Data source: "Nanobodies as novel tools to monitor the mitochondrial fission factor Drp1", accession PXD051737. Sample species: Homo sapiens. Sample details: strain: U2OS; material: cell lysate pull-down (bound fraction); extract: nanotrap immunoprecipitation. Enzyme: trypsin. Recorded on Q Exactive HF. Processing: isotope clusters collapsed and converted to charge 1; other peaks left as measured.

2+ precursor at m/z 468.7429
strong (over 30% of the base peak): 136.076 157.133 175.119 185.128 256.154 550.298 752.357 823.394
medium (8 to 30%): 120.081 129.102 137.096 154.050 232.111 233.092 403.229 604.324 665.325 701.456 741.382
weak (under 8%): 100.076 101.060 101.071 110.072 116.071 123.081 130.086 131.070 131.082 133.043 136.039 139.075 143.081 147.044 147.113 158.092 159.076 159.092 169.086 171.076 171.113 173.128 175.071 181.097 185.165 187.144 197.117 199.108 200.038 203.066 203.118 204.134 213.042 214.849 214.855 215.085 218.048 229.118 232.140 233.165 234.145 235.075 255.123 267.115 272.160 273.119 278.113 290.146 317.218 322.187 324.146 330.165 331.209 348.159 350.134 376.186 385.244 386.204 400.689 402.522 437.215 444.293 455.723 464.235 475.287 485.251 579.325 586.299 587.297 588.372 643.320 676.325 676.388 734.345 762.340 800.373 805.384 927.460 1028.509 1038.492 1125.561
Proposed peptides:
* LASDFLDR 0.99
Precursor mass error: +0.0 ppm; Matched intensity: 48%; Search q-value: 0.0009; Precursor neutral mass: 935.471 Da
Assigned peaks: y6 (752.357), y7 (823.394), a2 (157.133), y4 (550.298), b2 (185.128), y1 (175.119), imm F (120.081), y5 (665.325), y3 (403.229), y7-H2O (805.384), int(SDF) (350.134), y2 (290.146), b3 (272.160), y2-NH3 (273.119), y1-NH3 (158.092), int(SD) (203.066), y6-H2O (734.345), int(LD) (229.118), int(AS) (159.076), int(DFL) (376.186), int(SD-CO) (175.071), int(AS-CO) (131.082), y3-NH3 (386.204)